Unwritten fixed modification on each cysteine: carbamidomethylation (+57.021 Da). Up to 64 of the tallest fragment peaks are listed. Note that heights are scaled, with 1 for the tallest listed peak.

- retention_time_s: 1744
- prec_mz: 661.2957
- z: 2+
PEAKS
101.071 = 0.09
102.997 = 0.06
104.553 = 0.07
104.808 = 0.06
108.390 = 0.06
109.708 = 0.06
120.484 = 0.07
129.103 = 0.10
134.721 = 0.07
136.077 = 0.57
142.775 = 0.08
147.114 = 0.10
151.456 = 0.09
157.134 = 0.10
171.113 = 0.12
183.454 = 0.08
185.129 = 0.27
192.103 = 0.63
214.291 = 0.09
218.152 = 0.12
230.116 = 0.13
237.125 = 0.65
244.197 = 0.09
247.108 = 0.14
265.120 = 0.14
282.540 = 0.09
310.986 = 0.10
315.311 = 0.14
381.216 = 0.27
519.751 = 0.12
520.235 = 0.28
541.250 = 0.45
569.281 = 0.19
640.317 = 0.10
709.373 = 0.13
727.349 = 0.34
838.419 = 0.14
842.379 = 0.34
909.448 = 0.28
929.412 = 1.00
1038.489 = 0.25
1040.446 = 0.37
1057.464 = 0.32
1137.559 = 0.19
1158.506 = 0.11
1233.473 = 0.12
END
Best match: YTQSN[Deamidated]SVCYAK
Certainty: 99%
Calculated mass: 1320.5656 Da
Mass error: +8.5 ppm
Protein match: Bifunctional purine biosynthesis protein ATIC (ATIC, P31939)
Protein positions: 427-437
Taxon: Homo sapiens
Peak annotations:
- imm(Q), 101.07
- y1-18, 129.10
- imm(Y), 136.08
- y1, 147.11
- y2, 218.15
- internal TQ, 230.12
- a2, 237.13
- b2-18, 247.11
- b2, 265.12
- y3, 381.22
- y9-18^2+, 520.24
- y4, 541.25
- y5, 640.32
- y6, 727.35
- y7, 842.38
- y8, 929.41
- y9-17, 1040.45
- y9, 1057.46

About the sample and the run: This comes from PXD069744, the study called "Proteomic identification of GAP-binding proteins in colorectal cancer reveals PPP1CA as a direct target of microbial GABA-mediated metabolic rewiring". The sample was obtained from Homo sapiens. Conditions of this sample: strain: RKO; material: cell lysate; health: colorectal cancer; treatment: glyceraldehyde 3-phosphate. Proteins were proteolysed with trypsin. Setup: Orbitrap Fusion Lumos, HCD.